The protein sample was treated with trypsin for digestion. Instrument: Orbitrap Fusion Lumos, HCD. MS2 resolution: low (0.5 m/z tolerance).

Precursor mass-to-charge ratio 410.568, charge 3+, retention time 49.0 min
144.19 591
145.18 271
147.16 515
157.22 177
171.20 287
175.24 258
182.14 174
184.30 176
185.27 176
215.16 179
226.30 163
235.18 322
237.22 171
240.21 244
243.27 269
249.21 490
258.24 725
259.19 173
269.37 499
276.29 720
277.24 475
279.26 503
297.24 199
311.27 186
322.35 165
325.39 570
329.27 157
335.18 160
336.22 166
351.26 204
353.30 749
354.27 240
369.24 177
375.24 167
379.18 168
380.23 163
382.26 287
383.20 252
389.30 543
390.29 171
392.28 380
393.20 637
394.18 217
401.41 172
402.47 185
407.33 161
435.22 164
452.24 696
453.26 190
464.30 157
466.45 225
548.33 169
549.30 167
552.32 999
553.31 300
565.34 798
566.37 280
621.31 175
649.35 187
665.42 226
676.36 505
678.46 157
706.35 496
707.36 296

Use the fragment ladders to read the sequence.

From precursor m/z 410.568 and charge 3+, the neutral mass comes to 1228.682 Da.

y series, C-terminal end first, starting from the mass of water plus a proton (19.018):
y1 147.16: +128.14 = K/Q
y2 276.29: +129.13 = E
y3 389.30: +113.01 = L/I
y4 552.32: +163.02 = Y
y5 665.42: +113.10 = L/I
Interval from the last y ion to the full peptide (MH+): 564.27 = residues not identified by this step

b ladder (N-terminus first), start = proton (1.007):
b ion 353.30: +352.29 = residues not identified by this step
b ion 452.24: +98.94 = V
b ion 678.46: +226.22 = a gap that fits E + P, or L/I + L/I (order open)

b 452.24 plus y 665.42 differs from the neutral mass plus two protons by 113.04 = L/I

Result: {352.29}VLLYLE(K/Q), incomplete where a mass is shown. L stands for leucine or isoleucine, which have the same mass.

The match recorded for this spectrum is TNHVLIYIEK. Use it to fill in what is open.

- TNH: calculated 352.150, observed 352.29
Peptide mass: 1228.682 Da (calculated).

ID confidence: 0.99
Ions assigned:
147.16: y1+
276.29: y2+
335.18: b3-H2O+
336.22: b3-NH3+
353.30: b3+
354.27: b3+ 13C
389.30: y3+
390.29: y3+ 13C
435.22: b4-NH3+
452.24: b4+
453.26: b4+ 13C
552.32: y4+
553.31: y4+ 13C
665.42: y5+
678.46: b6+